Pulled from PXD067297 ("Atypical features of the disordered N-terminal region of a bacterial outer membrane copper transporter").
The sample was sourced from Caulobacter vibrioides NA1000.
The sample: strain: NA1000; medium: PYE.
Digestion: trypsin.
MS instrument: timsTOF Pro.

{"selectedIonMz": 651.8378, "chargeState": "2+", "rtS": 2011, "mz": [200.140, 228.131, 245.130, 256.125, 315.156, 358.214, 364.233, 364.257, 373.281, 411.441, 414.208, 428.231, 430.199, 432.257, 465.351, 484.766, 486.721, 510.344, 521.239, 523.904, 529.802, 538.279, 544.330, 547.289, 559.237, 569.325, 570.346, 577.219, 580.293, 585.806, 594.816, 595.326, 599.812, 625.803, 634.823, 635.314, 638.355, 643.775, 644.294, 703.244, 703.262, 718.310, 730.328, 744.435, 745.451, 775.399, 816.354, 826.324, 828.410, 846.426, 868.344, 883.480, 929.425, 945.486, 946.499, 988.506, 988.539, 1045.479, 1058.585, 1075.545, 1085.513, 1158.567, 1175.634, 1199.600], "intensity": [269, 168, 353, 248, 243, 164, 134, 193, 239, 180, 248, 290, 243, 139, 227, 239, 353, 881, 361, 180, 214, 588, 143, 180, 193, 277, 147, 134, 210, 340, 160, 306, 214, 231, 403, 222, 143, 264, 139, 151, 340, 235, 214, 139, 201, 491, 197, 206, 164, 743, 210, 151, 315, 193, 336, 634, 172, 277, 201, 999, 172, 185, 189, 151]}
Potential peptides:
* NLSDEAYHLIK | almost certain
Modifications: none
Elemental formula: C58H91N15O19
Precursor mass error: -0.4 ppm
Matched intensity: 29%
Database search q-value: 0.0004
Measured neutral mass: 1301.661 Da
Peptide ends: one end was not made by the enzyme
Residues the ladder does not order: A6-Y7, L9-K11
Peak annotations:
* 200.140 = a2
* 228.131 = b2
* 364.233 = int HLI
* 373.281 = y3
* 430.199 = b4
* 510.344 = y4
* 538.279 = y9 2+
* 559.237 = b5
* 585.806 = y10-H2O 2+
* 594.816 = y10 2+
* 744.435 = y6
* 988.506 = y8
* 1075.545 = y9